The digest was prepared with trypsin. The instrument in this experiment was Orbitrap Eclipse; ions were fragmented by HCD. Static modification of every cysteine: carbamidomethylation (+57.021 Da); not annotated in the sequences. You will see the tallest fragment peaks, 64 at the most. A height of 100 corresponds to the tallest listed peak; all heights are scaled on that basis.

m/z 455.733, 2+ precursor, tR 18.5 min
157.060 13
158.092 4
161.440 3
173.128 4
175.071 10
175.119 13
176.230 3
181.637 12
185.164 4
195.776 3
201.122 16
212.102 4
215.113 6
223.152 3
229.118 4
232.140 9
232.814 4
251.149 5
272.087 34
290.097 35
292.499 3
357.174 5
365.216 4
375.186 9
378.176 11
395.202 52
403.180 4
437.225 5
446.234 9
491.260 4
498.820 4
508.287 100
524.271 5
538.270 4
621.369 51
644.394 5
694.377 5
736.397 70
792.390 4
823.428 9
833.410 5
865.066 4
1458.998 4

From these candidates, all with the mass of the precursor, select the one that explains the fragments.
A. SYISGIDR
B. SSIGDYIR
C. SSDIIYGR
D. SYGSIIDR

It's C: SSDIIYGR.

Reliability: near certain
Fragment matches:
508.287  y4
736.397  y6
395.202  y3
621.369  y5
290.097  b3
272.087  b3-H2O
201.122  DI-CO internal
175.119  y1
157.060  b2-H2O
378.176  y3-NH3
175.071  b2
823.428  y7
375.186  a4
232.140  y2
215.113  y2-NH3
229.118  DI internal
403.180  b4
491.260  y4-NH3
158.092  y1-NH3